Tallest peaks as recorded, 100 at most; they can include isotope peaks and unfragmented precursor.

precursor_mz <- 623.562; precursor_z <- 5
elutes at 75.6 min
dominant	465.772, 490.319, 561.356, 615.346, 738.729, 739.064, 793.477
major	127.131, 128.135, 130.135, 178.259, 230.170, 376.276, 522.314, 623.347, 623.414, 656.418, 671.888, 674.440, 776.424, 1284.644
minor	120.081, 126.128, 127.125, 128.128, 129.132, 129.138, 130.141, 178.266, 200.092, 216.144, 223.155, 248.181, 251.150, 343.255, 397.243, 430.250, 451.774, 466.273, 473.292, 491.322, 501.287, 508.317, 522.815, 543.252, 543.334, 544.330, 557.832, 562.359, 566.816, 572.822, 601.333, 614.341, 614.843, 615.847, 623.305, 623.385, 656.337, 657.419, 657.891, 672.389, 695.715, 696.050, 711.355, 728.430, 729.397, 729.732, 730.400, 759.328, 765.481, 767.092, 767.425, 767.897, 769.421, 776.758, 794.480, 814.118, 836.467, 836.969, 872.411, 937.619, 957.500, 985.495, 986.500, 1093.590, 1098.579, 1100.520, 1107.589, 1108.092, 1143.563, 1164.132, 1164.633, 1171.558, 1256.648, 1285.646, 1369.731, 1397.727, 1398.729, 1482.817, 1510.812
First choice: (tmt)-AEIIHHLADLLTDQREEILLANK(tmt), probability 0.99
PTMs: a TMT 6/10/11-plex tag on the N-terminus and a TMT 6/10/11-plex tag on K23
Elemental formula: C133[13C]8H235N35[15N]2O41
Calculated mass: 3112.7650 Da
Bonds covered: 18 of 22
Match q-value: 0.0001
Observed mass: 3112.774 Da
Residues whose order the peaks leave open: A1-E2, T12-D13, Q14-E16
Marked peaks:
  738.729 b17+++
  561.356 y3
  490.319 y2
  793.477 b5
  615.346 b9++
  739.064 b17+++ iso1
  465.772 b6++
  376.276 y1
  230.170 whole tag
  522.314 b7++
  656.418 b4
  776.424 b18+++
  671.888 b10++
  127.131 reporter
  128.135 reporter
  130.135 reporter
  674.440 y4
  776.758 b18+++ iso1
  1108.092 b17++ iso1
  473.292 y2-NH3
  615.847 b9++ iso1
  1107.589 b17++
  836.467 b13++
  557.832 b8++
  794.480 b5 iso1
  397.243 b5++
  543.334 b3
  129.132 reporter
  543.252 internal QREE
  466.273 b6++ iso1
  544.330 y3-NH3
  1098.579 b17-H2O++
  128.128 reporter
  728.430 b11++
  126.128 reporter
  522.815 b7++ iso1
  836.969 b13++ iso1
  657.419 b4 iso1
  765.481 a5
  1164.132 b18++
  491.322 y2 iso1
  251.150 internal IH
  562.359 y3 iso1
  1164.633 b18++ iso1
  430.250 b2
  127.125 reporter
  223.155 internal IH-CO
  696.050 b16+++ iso1
  672.389 b10++ iso1
  814.118 b19+++
  129.138 reporter
  130.141 reporter
  695.715 b16+++

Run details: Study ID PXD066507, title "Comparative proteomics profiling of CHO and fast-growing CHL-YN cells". Biological source: Cricetulus griseus. Sample conditions: tmt channels: CHO-K1-IgG cells, CHL-YN-IgG cells, lung tissue (triplicates); fraction: 24. The peptides result from digestion with trypsin. The spectra come from Orbitrap Fusion Lumos, and fragmentation was by HCD.